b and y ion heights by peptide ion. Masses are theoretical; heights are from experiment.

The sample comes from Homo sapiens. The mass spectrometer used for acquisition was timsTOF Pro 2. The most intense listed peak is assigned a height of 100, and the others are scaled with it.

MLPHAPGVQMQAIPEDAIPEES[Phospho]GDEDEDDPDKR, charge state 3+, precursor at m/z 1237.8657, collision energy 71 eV
175.119 / 18% "y1"
245.132 / 29% "b2"
303.214 / 40% "y2"
418.241 / 20% "y3"
466.245 / 28% "b9^2"
479.243 / 28% "b4"
515.294 / 100% "y4"
531.765 / 34% "b10^2"
550.281 / 90% "b5"
595.794 / 29% "b11^2"
617.247 / 19% "y10^2"
630.321 / 30% "y5"
631.313 / 33% "b12^2"
645.758 / 20% "y11^2"
647.333 / 18% "b6"
687.855 / 27% "b13^2"
745.348 / 9% "y6"
793.778 / 18% "y13^2"
803.423 / 37% "b8"
858.299 / 18% "y14^2"
874.390 / 6% "y7"
906.826 / 21% "y15^2"
931.482 / 39% "b9"
950.476 / 19% "b18^2"
989.417 / 9% "y8"
998.886 / 22% "y17^2"
1056.400 / 23% "y18^2"
1062.522 / 24% "b10"
1063.524 / 14% "b20^2"
1118.460 / 12% "y9"
1169.448 / 28% "y20^2"
1190.581 / 4% "b11"
1233.487 / 36% "y10"
1261.618 / 20% "b12"
1290.508 / 14% "y11"
1374.702 / 30% "b13"
1484.125 / 12% "b27^2"
1581.658 / 30% "y28^2"
1599.152 / 21% "b29^2"
1600.797 / 9% "b15"
1705.192 / 23% "b31^2"
1715.592 / 10% "y14"
1769.239 / 13% "b32^2"
1786.861 / 9% "b17"
1790.775 / 10% "y32^2"
1812.644 / 15% "y15"
1899.946 / 17% "b18"

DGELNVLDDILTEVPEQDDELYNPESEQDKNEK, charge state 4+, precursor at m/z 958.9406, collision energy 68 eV
302.098 / 100% "b3"
317.164 / 41% "y5^2"
381.193 / 39% "y6^2"
390.198 / 23% "y3"
415.182 / 28% "b4"
518.293 / 31% "y4"
529.225 / 28% "b5"
602.278 / 66% "y10^2"
628.294 / 30% "b6"
633.320 / 19% "y5"
659.299 / 25% "y11^2"
741.378 / 5% "b7"
797.373 / 28% "y13^2"
856.405 / 13% "b8"
861.894 / 25% "y14^2"
890.421 / 24% "y7"
971.432 / 26% "b9"
976.921 / 21% "y16^2"
977.453 / 9% "y8"
1040.951 / 23% "y17^2"
1084.516 / 23% "b10"
1105.472 / 24% "y18^2"
1106.496 / 4% "y9"
1153.998 / 85% "y19^2"
1197.600 / 9% "b11"
1203.533 / 9% "y20^2"
1203.549 / 5% "y10"
1298.647 / 23% "b12"
1317.592 / 18% "y11"
1318.578 / 11% "y22^2"
1427.690 / 5% "b13"
1480.655 / 25% "y12"
1526.758 / 10% "b14"

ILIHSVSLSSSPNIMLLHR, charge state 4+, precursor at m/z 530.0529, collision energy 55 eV
175.119 / 58% "y1"
227.175 / 56% "b2"
312.178 / 17% "y2"
375.729 / 63% "b7^2"
425.262 / 100% "y3"
477.318 / 52% "b4"
538.346 / 52% "y4"
669.386 / 50% "y5"
750.451 / 19% "b7"
782.471 / 54% "y6"
896.513 / 44% "y7"
993.566 / 26% "y8"
1080.598 / 16% "y9"
1167.630 / 28% "y10"
1254.662 / 31% "y11"
1640.879 / 8% "y15"

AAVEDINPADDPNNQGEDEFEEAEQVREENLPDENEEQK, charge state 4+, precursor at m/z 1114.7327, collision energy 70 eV
242.150 / 43% "b3"
275.171 / 35% "y2"
324.153 / 46% "y5^2"
371.193 / 51% "b4"
404.214 / 31% "y3"
486.219 / 66% "b5"
494.715 / 56% "y8^2"
533.257 / 38% "y4"
551.257 / 49% "y9^2"
599.304 / 49% "b6"
647.299 / 67% "y5"
713.346 / 72% "b7"
737.321 / 26% "y12^2"
776.342 / 27% "y6"
810.399 / 13% "b8"
815.371 / 51% "y13^2"
864.905 / 35% "y14^2"
881.436 / 27% "b9"
891.369 / 51% "y7"
928.935 / 29% "y15^2"
988.422 / 100% "y8"
993.456 / 60% "y16^2"
996.463 / 35% "b10"
1028.974 / 30% "y17^2"
1093.496 / 27% "y18^2"
1101.506 / 25% "y9"
1111.490 / 49% "b11"
1158.017 / 36% "y19^2"
1215.549 / 29% "y10"
1231.551 / 45% "y20^2"
1296.073 / 18% "y21^2"
1322.586 / 30% "b13"
1344.591 / 29% "y11"
1353.586 / 29% "y22^2"
1418.107 / 33% "y23^2"
1436.629 / 30% "b14"
1446.618 / 29% "y24^2"
1510.647 / 38% "y25^2"
1564.687 / 18% "b15"
1567.669 / 13% "y26^2"
1624.690 / 24% "y27^2"
1629.735 / 5% "y13"
1673.217 / 40% "y28^2"
1734.751 / 42% "b31^2"
1750.751 / 20% "b17"
1788.244 / 29% "y30^2"
1865.778 / 29% "b18"
1872.289 / 32% "y32^2"
1985.905 / 26% "y16"
1994.821 / 24% "b19"

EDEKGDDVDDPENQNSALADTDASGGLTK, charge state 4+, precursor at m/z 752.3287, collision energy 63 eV
248.160 / 86% "y2"
418.266 / 66% "y4"
475.287 / 43% "y5"
502.214 / 51% "b4"
562.320 / 65% "y6"
608.236 / 29% "b11^2"
633.357 / 79% "y7"
674.263 / 50% "b6"
729.779 / 58% "b13^2"
748.384 / 63% "y8"
789.290 / 70% "b7"
849.431 / 48% "y9"
888.358 / 56% "b8"
944.948 / 100% "y19^2"
964.458 / 45% "y10"
986.406 / 77% "b18^2"
1003.385 / 45% "b9"
1035.495 / 59% "y11"
1118.412 / 65% "b10"
1148.579 / 71% "y12"
1219.616 / 57% "y13"
1344.507 / 63% "b12"
1420.691 / 59% "y15"